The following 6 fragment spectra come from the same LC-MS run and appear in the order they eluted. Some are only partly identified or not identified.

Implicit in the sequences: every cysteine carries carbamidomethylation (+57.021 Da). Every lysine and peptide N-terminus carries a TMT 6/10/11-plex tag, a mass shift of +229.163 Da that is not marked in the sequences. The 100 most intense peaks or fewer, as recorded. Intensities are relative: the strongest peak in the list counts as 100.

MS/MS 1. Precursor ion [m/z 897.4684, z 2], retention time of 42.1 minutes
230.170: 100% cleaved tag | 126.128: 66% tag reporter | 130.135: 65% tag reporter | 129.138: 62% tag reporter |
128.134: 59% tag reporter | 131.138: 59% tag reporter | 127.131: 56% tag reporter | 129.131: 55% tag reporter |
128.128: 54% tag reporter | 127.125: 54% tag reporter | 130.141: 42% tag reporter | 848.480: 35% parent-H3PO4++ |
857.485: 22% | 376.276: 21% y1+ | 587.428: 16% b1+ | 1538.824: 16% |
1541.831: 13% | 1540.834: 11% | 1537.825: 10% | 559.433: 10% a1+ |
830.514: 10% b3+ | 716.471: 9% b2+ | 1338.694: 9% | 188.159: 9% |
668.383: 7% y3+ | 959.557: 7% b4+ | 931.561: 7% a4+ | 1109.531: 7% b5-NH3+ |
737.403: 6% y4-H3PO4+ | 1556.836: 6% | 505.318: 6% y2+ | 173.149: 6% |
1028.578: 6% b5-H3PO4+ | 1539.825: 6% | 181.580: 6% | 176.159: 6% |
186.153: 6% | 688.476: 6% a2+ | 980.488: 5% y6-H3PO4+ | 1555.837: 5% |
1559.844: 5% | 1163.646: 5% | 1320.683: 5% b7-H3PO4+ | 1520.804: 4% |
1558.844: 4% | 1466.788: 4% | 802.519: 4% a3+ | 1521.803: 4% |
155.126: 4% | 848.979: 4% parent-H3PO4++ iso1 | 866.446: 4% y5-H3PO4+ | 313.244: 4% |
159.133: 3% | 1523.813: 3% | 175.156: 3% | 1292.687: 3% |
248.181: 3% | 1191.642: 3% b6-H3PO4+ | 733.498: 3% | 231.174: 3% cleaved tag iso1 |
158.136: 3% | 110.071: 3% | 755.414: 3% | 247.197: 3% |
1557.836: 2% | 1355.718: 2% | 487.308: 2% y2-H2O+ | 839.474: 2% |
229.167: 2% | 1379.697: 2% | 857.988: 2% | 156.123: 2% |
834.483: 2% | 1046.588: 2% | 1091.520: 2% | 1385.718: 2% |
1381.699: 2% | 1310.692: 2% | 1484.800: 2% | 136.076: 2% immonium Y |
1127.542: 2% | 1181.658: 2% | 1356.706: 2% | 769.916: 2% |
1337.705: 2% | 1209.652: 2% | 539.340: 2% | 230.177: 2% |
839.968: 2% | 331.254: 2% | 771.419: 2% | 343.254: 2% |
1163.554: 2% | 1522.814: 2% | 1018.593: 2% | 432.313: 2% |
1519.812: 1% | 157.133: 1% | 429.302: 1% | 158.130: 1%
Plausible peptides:
1) KENES(ph)YEK - 99%
Error: +0.3 ppm; Bond coverage: 7 of 7

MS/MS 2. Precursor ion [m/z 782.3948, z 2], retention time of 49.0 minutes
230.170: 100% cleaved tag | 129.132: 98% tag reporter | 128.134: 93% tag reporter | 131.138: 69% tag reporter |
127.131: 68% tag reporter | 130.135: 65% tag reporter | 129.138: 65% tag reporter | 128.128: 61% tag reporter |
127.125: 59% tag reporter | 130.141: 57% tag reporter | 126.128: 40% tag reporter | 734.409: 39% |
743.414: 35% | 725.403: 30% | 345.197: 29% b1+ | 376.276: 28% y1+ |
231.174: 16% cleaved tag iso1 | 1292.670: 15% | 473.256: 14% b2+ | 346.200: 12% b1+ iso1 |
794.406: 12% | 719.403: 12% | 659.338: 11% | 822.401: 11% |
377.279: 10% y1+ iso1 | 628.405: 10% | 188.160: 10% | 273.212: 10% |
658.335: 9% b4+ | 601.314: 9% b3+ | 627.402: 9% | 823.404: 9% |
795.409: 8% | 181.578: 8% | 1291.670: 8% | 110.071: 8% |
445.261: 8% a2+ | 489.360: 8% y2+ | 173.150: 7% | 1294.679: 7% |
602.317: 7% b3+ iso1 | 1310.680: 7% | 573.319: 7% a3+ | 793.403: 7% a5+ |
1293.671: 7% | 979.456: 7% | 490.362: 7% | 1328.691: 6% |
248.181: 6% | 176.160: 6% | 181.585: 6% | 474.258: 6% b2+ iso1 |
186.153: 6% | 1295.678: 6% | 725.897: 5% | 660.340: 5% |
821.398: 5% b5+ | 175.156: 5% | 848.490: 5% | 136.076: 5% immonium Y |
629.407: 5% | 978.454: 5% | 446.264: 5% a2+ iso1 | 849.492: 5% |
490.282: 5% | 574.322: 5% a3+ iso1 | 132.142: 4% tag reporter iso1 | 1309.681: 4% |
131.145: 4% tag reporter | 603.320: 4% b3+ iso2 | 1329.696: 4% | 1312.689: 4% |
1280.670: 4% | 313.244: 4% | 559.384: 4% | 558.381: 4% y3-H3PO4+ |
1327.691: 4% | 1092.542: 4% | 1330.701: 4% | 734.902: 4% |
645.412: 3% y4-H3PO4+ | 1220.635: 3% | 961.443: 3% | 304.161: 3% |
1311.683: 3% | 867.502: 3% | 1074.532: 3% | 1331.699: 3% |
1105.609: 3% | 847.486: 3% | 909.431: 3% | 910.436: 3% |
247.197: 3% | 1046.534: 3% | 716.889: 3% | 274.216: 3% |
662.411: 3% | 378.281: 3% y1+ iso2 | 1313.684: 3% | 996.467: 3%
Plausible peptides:
1) DQQGYSS(ph)IK - 95%
Error: +0.2 ppm; Bond coverage: 7 of 8; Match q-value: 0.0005

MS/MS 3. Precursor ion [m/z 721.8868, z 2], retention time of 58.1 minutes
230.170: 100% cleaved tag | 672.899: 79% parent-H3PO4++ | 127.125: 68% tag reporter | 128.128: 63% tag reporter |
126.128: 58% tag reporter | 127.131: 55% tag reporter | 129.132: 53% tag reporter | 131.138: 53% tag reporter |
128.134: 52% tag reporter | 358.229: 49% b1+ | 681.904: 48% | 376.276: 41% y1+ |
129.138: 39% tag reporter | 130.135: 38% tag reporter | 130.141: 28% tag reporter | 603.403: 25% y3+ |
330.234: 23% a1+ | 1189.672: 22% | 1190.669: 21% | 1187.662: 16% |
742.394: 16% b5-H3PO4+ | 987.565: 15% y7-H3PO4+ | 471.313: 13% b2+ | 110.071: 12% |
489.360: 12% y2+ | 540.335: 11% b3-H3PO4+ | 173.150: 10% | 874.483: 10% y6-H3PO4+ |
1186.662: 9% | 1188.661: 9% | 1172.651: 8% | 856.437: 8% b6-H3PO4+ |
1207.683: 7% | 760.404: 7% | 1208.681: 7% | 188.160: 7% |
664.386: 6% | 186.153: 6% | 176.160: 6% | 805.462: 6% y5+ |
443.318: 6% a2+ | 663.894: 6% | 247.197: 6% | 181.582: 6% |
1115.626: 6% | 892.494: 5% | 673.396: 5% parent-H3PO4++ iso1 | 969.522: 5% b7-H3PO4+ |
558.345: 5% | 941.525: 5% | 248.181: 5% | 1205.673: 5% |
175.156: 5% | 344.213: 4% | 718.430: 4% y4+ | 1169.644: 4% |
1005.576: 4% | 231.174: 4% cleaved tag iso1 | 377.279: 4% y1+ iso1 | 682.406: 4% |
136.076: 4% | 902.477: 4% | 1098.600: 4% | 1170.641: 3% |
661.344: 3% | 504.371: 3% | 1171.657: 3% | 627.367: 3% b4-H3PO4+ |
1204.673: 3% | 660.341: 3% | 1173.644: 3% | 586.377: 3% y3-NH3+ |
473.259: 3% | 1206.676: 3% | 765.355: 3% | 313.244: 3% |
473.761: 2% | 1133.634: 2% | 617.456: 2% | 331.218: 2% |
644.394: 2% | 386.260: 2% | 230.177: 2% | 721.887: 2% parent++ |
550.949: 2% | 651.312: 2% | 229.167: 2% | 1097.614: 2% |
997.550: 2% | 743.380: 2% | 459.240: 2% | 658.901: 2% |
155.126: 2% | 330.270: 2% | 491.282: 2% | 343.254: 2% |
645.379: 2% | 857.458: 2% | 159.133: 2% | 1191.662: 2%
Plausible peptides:
1) QIS(ph)SDNLK - 55%
2) QISS(ph)DNLK - 40%

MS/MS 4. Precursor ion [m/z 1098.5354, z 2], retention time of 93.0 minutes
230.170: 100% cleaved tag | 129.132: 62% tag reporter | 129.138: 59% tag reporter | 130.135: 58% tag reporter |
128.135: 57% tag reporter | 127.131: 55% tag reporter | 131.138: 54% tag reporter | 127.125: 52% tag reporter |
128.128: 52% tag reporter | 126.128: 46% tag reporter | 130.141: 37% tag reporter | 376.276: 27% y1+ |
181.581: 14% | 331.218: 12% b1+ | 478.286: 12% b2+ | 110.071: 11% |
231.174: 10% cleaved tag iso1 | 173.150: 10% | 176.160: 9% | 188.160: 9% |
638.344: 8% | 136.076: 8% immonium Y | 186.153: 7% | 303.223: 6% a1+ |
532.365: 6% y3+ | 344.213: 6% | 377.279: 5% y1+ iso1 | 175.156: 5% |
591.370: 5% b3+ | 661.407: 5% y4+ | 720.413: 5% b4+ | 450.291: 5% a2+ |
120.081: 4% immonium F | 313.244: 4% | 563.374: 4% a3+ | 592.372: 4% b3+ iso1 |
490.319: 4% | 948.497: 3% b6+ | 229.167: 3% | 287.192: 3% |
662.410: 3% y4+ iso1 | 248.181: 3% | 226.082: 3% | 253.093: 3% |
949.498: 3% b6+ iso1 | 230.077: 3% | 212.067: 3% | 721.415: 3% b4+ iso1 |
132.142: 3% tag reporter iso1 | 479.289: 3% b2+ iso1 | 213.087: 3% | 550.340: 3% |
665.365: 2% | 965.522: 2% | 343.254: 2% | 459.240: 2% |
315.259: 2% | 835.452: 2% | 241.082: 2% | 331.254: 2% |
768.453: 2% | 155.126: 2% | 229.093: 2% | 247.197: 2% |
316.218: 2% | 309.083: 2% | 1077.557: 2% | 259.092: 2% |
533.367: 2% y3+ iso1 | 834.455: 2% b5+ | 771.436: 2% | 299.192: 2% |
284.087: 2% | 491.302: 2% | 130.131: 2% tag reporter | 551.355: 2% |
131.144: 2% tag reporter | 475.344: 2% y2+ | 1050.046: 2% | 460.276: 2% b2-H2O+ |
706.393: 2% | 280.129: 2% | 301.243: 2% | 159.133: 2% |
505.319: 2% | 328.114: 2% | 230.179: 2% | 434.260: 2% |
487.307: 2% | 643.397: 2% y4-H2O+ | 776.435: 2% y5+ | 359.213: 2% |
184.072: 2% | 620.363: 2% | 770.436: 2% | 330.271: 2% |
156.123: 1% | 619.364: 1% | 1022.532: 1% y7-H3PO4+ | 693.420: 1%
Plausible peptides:
1) TFLENNQYT(ph)DEGVK - 95%
Error: +0.4 ppm; Bond coverage: 11 of 13

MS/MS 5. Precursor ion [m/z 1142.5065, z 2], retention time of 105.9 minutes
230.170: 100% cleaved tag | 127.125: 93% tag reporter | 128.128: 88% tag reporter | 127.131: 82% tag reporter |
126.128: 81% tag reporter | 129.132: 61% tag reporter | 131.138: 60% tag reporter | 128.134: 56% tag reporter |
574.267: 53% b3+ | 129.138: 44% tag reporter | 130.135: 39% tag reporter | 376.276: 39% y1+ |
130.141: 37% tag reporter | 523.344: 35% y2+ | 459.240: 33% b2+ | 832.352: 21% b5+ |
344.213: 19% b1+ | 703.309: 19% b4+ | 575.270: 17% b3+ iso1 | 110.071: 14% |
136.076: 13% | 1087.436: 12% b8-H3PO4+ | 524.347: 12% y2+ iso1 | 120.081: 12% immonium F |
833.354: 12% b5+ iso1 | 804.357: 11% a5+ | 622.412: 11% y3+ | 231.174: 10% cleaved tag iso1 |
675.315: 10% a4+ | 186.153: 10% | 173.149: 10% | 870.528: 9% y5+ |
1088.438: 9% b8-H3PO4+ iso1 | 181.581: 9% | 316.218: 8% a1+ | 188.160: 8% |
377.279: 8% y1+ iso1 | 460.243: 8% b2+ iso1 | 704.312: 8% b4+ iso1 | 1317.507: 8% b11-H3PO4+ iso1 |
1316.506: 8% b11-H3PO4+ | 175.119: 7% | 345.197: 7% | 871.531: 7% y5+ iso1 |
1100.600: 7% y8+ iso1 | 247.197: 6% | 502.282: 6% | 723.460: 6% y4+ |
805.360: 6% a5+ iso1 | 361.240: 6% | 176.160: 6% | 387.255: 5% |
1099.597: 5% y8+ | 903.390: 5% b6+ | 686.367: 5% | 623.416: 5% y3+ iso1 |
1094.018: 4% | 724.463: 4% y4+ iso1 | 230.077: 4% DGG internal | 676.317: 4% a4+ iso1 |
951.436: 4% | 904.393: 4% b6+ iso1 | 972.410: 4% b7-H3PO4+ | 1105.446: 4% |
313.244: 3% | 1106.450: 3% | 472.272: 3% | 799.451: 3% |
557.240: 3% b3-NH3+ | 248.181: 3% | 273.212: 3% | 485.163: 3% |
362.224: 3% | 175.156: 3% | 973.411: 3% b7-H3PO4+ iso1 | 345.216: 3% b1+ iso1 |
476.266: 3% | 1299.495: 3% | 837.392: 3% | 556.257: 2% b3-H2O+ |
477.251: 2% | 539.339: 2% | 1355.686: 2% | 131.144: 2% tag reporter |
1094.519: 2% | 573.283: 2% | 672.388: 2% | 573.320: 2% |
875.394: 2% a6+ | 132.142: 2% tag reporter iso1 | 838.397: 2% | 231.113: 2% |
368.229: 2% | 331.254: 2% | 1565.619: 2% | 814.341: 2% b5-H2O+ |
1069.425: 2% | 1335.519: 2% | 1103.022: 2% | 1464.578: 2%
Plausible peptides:
1) NDDEEAS(ph)DGGDFTVFK - 99%
Error: -0.1 ppm; Bond coverage: 12 of 15; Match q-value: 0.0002

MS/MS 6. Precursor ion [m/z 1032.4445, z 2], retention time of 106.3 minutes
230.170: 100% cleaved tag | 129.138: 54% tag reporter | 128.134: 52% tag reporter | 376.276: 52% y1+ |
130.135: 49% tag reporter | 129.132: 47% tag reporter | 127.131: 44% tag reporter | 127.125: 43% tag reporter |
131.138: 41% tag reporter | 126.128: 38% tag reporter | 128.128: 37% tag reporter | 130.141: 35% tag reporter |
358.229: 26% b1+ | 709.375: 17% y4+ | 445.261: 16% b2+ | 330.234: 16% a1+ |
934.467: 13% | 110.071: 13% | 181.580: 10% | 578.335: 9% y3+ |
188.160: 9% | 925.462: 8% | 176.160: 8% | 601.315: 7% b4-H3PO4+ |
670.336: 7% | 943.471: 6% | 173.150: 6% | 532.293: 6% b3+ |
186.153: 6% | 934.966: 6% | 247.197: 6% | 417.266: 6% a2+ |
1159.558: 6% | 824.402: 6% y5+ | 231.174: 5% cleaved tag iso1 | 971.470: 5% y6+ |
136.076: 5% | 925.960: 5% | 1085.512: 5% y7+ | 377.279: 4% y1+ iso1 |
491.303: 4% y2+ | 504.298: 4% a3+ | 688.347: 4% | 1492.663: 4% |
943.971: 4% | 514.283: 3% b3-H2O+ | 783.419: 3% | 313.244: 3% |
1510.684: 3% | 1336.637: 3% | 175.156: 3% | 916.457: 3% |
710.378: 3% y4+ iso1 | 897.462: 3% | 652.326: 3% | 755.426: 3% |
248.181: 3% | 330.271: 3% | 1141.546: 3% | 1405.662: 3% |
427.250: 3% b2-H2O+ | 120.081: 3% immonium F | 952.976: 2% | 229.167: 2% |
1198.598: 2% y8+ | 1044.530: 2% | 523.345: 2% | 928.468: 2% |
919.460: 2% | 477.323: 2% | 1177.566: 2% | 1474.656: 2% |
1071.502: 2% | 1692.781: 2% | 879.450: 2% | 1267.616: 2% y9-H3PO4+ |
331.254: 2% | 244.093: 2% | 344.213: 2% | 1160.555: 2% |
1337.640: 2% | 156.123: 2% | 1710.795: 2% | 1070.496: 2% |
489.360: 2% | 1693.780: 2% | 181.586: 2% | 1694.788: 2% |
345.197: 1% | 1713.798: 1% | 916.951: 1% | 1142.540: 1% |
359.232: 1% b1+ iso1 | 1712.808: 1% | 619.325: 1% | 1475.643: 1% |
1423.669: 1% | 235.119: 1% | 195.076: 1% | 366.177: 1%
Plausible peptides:
1) QSSS(ph)S(ph)LNFDMSDK - 95%
Error: +0.9 ppm; Bond coverage: 11 of 12

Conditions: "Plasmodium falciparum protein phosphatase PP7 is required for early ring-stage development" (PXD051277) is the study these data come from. Taxonomy: Plasmodium falciparum 3D7. The study examines the role of the calcium-dependent phosphatase PP7 in asexual blood-stage Plasmodium falciparum using a rapamycin-inducible DiCre gene disruption line. Schizonts from vehicle (DMSO) and rapamycin-treated PP7-HA:loxP parasites (five replicates each) were pooled into one TMT10plex set for phosphoproteomics, so each run mixes both conditions. Sample details: strain: 3D7 DiCre PP7-HA:loxP; material: schizonts (saponin-lysed parasite pellet); medium: RPMI 1640 with Albumax II in human erythrocytes; extract: SMOAC phosphopeptide enrichment, basic reversed-phase fractionation; tmt channels: vehicle (DMSO) vs rapamycin-induced PP7 disruption, 5 each; fraction: fraction 4. Enzyme: trypsin. For these measurements the instrument was Orbitrap Eclipse and fragmentation was done by HCD.